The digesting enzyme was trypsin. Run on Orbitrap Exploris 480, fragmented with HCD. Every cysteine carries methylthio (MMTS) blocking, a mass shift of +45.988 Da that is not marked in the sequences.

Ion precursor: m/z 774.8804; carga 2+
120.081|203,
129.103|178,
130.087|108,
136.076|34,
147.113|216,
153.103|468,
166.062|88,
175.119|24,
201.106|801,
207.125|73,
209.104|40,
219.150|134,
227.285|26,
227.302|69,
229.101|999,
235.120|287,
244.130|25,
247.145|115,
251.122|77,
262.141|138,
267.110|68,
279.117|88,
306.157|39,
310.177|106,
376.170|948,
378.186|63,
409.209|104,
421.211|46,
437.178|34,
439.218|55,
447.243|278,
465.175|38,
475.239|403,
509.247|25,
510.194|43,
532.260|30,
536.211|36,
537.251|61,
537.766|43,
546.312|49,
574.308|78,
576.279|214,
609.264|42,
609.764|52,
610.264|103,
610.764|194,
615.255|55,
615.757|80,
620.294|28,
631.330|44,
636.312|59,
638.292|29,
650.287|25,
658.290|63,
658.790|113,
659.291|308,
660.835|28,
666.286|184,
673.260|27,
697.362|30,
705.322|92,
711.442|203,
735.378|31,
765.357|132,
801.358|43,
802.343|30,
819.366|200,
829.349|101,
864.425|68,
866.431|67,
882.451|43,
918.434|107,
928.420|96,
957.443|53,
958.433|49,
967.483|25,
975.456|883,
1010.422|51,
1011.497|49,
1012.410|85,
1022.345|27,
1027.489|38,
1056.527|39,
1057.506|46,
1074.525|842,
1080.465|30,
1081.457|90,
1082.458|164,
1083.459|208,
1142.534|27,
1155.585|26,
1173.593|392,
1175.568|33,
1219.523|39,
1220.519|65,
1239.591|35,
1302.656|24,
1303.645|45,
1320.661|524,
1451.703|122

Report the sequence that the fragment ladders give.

Since the precursor at m/z 774.8804 has charge 2+, its neutral mass is 1547.746 Da.

y ladder (C-terminus first), start = water + proton (19.018):
y1 147.113: +128.095 = K
y2 310.177: +163.064 = Y
y3 439.218: +129.041 = E
y4 576.279: +137.061 = H
y5 705.322: +129.043 = E
y6 819.366: +114.044 = N
y7 918.434: +99.068 = V
y8 975.456: +57.022 = G
y9 1074.525: +99.069 = V
y10 1173.593: +99.068 = V
y11 1320.661: +147.068 = F
y12 1451.703: +131.042 = M
Gap from the last y ion to MH+: 97.05 = P

b ladder, read from the N-terminal end, beginning with a proton (1.007):
b2 229.101: +228.094 = maybe D + L/I, or E + V, or M + P, or N + N; order not shown
b3 376.170: +147.069 = F
b4 475.239: +99.069 = V
b5 574.308: +99.069 = V
b6 631.330: +57.022 = G
b? 1239.591: +608.261 = residues left unassigned
Taking water and the last b ion from MH+ leaves 291.15 = maybe K + Y; order not shown

The matched peptide is PMFVVGVNEHEYK, calculated mass 1547.744 Da.

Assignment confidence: near certain
Peak identities: imm F 120.081 | y1-H2O 129.103 | y1-NH3 130.087 | imm Y 136.076 | y1 147.113 | a2 201.106 | internal FV-CO 219.150 | b2 229.101 | internal FV 247.145 | internal MF-CO 251.122 | internal EH 267.110 | internal MF 279.117 | y2 310.177 | b3 376.170 | internal MFV 378.186 | y3-H2O 421.211 | y3 439.218 | a4 447.243 | b4 475.239 | internal NEHE 510.194 | y9^2 537.766 | a5 546.312 | b5 574.308 | y4 576.279 | b11^2 620.294 | b6 631.330 | y11^2 660.835 | y5 705.322 | y6-H2O 801.358 | y6-NH3 802.343 | y6 819.366 | y7 918.434 | y8-H2O 957.443 | y8-NH3 958.433 | y8 975.456 | y9-NH3 1057.506 | y9 1074.525 | y10-H2O 1155.585 | y10 1173.593 | b11 1239.591 | y11-H2O 1302.656 | y11-NH3 1303.645 | y11 1320.661 | y12 1451.703